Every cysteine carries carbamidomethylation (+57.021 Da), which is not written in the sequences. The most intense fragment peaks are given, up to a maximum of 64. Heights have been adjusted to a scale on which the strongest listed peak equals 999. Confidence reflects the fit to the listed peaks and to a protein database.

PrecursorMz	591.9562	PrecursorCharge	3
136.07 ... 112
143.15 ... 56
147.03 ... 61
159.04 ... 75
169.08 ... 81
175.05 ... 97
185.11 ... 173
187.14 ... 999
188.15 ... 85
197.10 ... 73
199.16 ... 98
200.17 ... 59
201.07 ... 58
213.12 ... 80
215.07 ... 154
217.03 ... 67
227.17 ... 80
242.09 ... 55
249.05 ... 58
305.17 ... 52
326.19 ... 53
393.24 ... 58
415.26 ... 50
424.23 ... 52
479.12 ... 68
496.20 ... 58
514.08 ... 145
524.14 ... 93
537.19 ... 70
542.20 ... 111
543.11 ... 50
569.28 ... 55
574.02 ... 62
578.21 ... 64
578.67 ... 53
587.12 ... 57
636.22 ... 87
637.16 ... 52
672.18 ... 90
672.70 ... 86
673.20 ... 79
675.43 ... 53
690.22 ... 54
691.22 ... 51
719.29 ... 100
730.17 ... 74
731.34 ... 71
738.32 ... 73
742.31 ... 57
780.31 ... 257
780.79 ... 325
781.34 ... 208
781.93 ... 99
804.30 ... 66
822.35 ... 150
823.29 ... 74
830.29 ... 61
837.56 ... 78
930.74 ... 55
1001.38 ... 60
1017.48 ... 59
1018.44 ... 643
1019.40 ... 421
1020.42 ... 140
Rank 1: TLTDTSHPVWNEAFR, probability 0.99
Precursor error: -0.8 ppm; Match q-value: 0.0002; Protein: Cytosolic phospholipase A2 delta (PLA2G4D, Q86XP0); Protein's organism: Homo sapiens; Neutral mass: 1772.847 Da
Fragment annotation:
136.07 ... 112 (n/a)
143.15 ... 56 (n/a)
147.03 ... 61 (n/a)
159.04 ... 75 (immonium W)
169.08 ... 81 (n/a)
175.05 ... 97 (y1+)
185.11 ... 173 (n/a)
187.14 ... 999 (a2+)
188.15 ... 85 (n/a)
197.10 ... 73 (n/a)
199.16 ... 98 (n/a)
200.17 ... 59 (n/a)
201.07 ... 58 (n/a)
213.12 ... 80 (n/a)
215.07 ... 154 (b2+)
217.03 ... 67 (n/a)
227.17 ... 80 (n/a)
242.09 ... 55 (n/a)
249.05 ... 58 (n/a)
305.17 ... 52 (n/a)
326.19 ... 53 (n/a)
393.24 ... 58 (y3+)
415.26 ... 50 (n/a)
424.23 ... 52 (n/a)
479.12 ... 68 (n/a)
496.20 ... 58 (n/a)
514.08 ... 145 (n/a)
524.14 ... 93 (n/a)
537.19 ... 70 (n/a)
542.20 ... 111 (n/a)
543.11 ... 50 (n/a)
569.28 ... 55 (n/a)
574.02 ... 62 (n/a)
578.21 ... 64 (y9++)
578.67 ... 53 (n/a)
587.12 ... 57 (n/a)
636.22 ... 87 (y5+)
637.16 ... 52 (n/a)
672.18 ... 90 (y11++)
672.70 ... 86 (n/a)
673.20 ... 79 (n/a)
675.43 ... 53 (n/a)
690.22 ... 54 (n/a)
691.22 ... 51 (n/a)
719.29 ... 100 (n/a)
730.17 ... 74 (n/a)
731.34 ... 71 (n/a)
738.32 ... 73 (b7-H2O+)
742.31 ... 57 (n/a)
780.31 ... 257 (n/a)
780.79 ... 325 (y13++)
781.34 ... 208 (n/a)
781.93 ... 99 (n/a)
804.30 ... 66 (y6-H2O+)
822.35 ... 150 (y6+)
823.29 ... 74 (y6+ iso1)
830.29 ... 61 (n/a)
837.56 ... 78 (n/a)
930.74 ... 55 (n/a)
1001.38 ... 60 (n/a)
1017.48 ... 59 (n/a)
1018.44 ... 643 (y8+)
1019.40 ... 421 (y8+ iso1)
1020.42 ... 140 (n/a)

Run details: Origin (species): Homo sapiens. Experimental condition: material: cervical cytology cells (ThinPrep liquid-based sample); method: Orbitrap Fusion Lumos, DDA. The peptides come from proteins digested with trypsin. The fragment scans are low resolution (about ±0.5 m/z).